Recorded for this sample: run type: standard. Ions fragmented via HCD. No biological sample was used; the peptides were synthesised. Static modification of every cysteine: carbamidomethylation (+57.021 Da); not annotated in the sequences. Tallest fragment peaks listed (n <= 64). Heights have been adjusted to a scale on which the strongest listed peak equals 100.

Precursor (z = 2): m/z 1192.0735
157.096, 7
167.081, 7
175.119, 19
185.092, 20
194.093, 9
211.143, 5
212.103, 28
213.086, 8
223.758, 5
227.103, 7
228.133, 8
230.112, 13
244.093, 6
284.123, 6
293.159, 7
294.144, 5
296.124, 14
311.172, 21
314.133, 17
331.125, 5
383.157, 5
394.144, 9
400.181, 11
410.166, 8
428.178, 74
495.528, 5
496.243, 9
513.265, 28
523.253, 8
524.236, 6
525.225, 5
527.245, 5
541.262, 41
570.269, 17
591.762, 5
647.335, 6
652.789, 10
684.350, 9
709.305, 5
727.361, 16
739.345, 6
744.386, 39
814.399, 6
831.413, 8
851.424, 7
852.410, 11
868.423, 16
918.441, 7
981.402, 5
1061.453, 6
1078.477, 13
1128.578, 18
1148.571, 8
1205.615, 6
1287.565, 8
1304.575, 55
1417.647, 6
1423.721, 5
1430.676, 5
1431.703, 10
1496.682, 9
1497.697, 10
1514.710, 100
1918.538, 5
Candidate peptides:
- QTVPSENIPLPECSSPPSCKR (confidence 0.99)
Modifications: only the fixed ones; Explained intensity: 77%; Order not shown by the fragments: Q1-T2, V3-S5, E6-N7, P11-E12, P17-K20
Interpreted peaks:
* 175.119 = y1
* 647.335 = y5
* 744.386 = y6
* 831.413 = y7
* 918.441 = y8
* 1078.477 = y9
* 1304.575 = y11
* 652.789 = y11++
* 1417.647 = y12
* 1514.710 = y13
* 814.399 = y14++
* 230.112 = b2
* 513.265 = b5
* 727.361 = y6-NH3
* 1061.453 = y9-NH3
* 1287.565 = y11-NH3
* 1496.682 = y13-H2O
* 1497.697 = y13-NH3
* 212.103 = b2-H2O
* 213.086 = b2-NH3
* 311.172 = b3-H2O
* 496.243 = b5-NH3
* 851.424 = b8-H2O
* 852.410 = b8-NH3
* 157.096 = int. PS-CO
* 167.081 = int. PS-H2O
* 185.092 = int. PS
* 211.143 = int. IP
* 227.103 = int. PE
* 228.133 = int. NI
* 244.093 = int. EN
* 296.124 = int. PSE-H2O
* 314.133 = int. PSE
* 331.125 = int. SEN
* 428.178 = int. PSEN
* 541.262 = int. PSENI
* 570.269 = int. PPSCK